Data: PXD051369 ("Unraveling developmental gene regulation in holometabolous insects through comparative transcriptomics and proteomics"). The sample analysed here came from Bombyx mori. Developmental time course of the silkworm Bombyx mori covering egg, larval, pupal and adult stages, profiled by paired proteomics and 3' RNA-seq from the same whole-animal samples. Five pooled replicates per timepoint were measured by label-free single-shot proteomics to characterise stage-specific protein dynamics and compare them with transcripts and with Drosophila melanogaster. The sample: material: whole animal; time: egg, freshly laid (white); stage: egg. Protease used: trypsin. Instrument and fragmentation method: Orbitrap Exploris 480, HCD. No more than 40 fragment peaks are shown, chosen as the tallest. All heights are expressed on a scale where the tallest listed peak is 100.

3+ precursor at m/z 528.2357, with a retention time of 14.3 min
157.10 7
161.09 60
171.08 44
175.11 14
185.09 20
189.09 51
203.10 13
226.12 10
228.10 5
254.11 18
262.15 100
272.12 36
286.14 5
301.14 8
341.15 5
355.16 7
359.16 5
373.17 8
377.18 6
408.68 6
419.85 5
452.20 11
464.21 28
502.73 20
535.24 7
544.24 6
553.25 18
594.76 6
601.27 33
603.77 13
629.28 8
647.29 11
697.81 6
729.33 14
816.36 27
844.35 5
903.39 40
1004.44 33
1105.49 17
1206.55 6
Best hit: STTSTTTSSQHSDSR
Estimated confidence: 99%
Close rivals: nothing close
Modified residues: none
Theoretical neutral mass: 1581.6867 Da
Precursor mass error: -0.9 ppm
Cleavages seen: 11 of 14
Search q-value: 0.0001
Organism: Bombyx mori
Order not fixed by the main ion series: S1-T2, S4-T5, S14-R15
Annotation: 262.15 = y2 +SR; 377.18 = y3 +D; 464.21 = y4 +S; 601.27 = y5 +H; 301.14 = y5++; 729.33 = y6 +Q; 816.36 = y7 +S; 408.68 = y7++; 903.39 = y8 +S; 452.20 = y8++; 1004.44 = y9 +T; 502.73 = y9++; 1105.49 = y10 +T; 553.25 = y10++; 647.29 = y12++ +ST; 697.81 = y13++ +T; 189.09 = b2 +ST; 603.77 = b12++; 544.24 = y10-H2O++; 171.08 = b2-H2O; 272.12 = b3-H2O; 359.16 = b4-H2O; 594.76 = b12-H2O++; 161.09 = a2; 185.09 = int TT-H2O; 203.10 = int TT